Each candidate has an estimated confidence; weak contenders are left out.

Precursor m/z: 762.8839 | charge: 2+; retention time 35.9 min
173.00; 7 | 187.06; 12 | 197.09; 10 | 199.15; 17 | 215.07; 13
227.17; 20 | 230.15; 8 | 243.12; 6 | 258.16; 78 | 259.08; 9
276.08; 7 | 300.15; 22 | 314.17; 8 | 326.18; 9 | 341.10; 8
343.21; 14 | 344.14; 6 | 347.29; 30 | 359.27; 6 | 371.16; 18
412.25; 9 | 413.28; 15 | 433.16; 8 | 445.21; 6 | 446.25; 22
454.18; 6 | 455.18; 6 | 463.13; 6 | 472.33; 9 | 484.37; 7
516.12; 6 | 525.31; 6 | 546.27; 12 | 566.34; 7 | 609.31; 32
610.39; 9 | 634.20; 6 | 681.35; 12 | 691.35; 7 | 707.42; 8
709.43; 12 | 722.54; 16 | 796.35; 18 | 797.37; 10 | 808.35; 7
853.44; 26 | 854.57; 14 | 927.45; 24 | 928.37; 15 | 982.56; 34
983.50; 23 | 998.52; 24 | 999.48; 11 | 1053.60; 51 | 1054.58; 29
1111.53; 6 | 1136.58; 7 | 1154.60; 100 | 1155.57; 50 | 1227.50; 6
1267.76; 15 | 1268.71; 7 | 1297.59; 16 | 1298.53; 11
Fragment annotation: a3 (230.15) | b3 (258.16) | y2 (276.08) | a4 (343.21) | y3 (347.29) | b4 (371.16) | y4 (446.25) | b5-H2O (454.18) | b5 (472.33) | b6-H2O (525.31) | y5 (609.31) | y5 isotope (610.39) | y6 (722.54) | y7 (853.44) | y7 isotope (854.57) | y8 (982.56) | y8 isotope (983.50) | y9 (1053.60) | y9 isotope (1054.58) | y10-H2O (1136.58) | y10 (1154.60) | y10 isotope (1155.57) | y11 (1267.76) | y11 isotope (1268.71)
Assignment: AGEITAEMIYVAEK - 99%
PTMs: none; Molecular formula: C67H109N15O23S; Theoretical neutral mass: 1523.7541 Da; Intensity explained: 59%; Neutral mass: 1523.753 Da; Residues whose order the peaks leave open: A1-E3, E13-K14

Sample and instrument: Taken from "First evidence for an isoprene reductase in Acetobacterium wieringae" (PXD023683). Sample details: organism: enrichment culture (Acetobacterium wieringae and Comamonas sp.); material: cells; medium: H2/bicarbonate minimal medium; treatment: no isoprene; time: 10 days. For digestion, trypsin was used. Recorded with HCD fragmentation (instrument: Orbitrap Fusion Lumos). Low-resolution MS/MS; allow 0.5 m/z on fragment masses.